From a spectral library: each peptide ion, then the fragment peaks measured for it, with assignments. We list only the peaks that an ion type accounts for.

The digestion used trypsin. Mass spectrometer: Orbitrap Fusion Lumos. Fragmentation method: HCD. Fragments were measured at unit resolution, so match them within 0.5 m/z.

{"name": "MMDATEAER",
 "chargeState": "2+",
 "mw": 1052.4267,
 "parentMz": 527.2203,
 "peaks": [[175.1,6,"y1"],[235.1,25,"a2"],[263.1,8,"b2"],[375.2,7,"y3"],[378.1,9,"b3"],[379.2,2,"b3+i"],[504.4,9,"y4"],[505.3,3,"y4+i"],[518.1,9,"parent-H2O(2+)"],[605.3,20,"y5"],[606.3,6,"y5+i"],[658.3,2,"y6-H2O"],[676.4,29,"y6"],[677.4,10,"y6+i"],[773.4,4,"y7-H2O"],[774.4,5,"y7-NH3"],[791.4,100,"y7"],[792.4,41,"y7+i"],[904.5,3,"y8-H2O"],[922.4,32,"y8"],[923.4,17,"y8+i"]]}
P(correct): 99%

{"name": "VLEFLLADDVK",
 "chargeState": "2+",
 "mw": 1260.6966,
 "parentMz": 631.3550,
 "peaks": [[185.2,82,"a2"],[213.2,53,"b2"],[246.2,16,"y2"],[342.3,21,"b3"],[361.3,10,"y3"],[458.3,3,"y4-H2O"],[461.3,5,"a4"],[476.3,18,"y4"],[477.2,4,"y4+i"],[489.3,8,"b4"],[490.2,3,"b4+i"],[547.3,50,"y5"],[548.3,12,"y5+i"],[574.4,5,"a5"],[602.4,4,"b5"],[660.4,59,"y6"],[661.4,19,"y6+i"],[773.5,45,"y7"],[774.5,20,"y7+i"],[903.5,3,"y8-NH3"],[920.6,67,"y8"],[921.5,33,"y8+i"],[1031.6,16,"y9-H2O"],[1049.6,100,"y9"],[1050.6,48,"y9+i"],[1162.7,15,"y10"],[1163.7,9,"y10+i"]]}
P(correct): 99%

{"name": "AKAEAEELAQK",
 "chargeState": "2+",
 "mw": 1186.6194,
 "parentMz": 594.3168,
 "peaks": [[183.1,5,"b2-NH3"],[200.2,26,"b2"],[253.1,5,"b3-H2O"],[257.2,2,"y2-H2O"],[258.2,6,"y2-NH3"],[271.2,7,"b3"],[275.2,8,"y2"],[329.2,3,"y3-NH3"],[346.2,14,"y3"],[400.2,7,"b4"],[401.2,3,"b4+i"],[459.3,10,"y4"],[471.3,3,"b5"],[559.0,30,"y10(2+)"],[588.4,9,"y5"],[717.5,12,"y6"],[718.4,3,"y6+i"],[729.4,5,"b7"],[771.4,4,"y7-NH3"],[788.4,23,"y7"],[789.4,10,"y7+i"],[825.4,3,"b8-NH3"],[842.5,9,"b8"],[843.4,4,"b8+i"],[899.5,5,"y8-H2O"],[913.5,7,"b9"],[914.5,3,"b9+i"],[917.5,29,"y8"],[918.5,14,"y8+i"],[970.6,4,"y9-H2O"],[988.6,100,"y9"],[989.6,46,"y9+i"],[1041.5,4,"b10"]]}
P(correct): 99%

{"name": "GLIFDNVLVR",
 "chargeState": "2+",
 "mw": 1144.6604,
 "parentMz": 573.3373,
 "peaks": [[171.1,9,"b2"],[175.1,6,"y1"],[274.2,4,"y2"],[284.2,8,"b3"],[387.3,8,"y3"],[388.3,2,"y3+i"],[486.4,4,"y4"],[487.4,1,"y4+i"],[600.4,20,"y5"],[601.4,6,"y5+i"],[715.4,43,"y6"],[716.4,16,"y6+i"],[845.5,3,"y7-NH3"],[862.6,100,"y7"],[863.5,45,"y7+i"],[975.6,22,"y8"],[976.5,11,"y8+i"]]}
P(correct): 99%

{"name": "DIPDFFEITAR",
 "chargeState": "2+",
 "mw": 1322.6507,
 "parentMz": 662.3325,
 "peaks": [[175.2,4,"y1"],[201.1,54,"a2"],[229.1,8,"b2"],[246.2,5,"y2"],[347.2,13,"y3"],[460.3,24,"y4"],[548.5,100,"y9(2+)"],[589.4,45,"y5"],[590.4,11,"y5+i"],[736.5,64,"y6"],[737.4,22,"y6+i"],[883.5,82,"y7"],[884.5,36,"y7+i"],[980.6,3,"y8-H2O"],[998.5,71,"y8"],[999.5,37,"y8+i"],[1095.7,83,"y9"],[1096.6,52,"y9+i"]]}
P(correct): 99%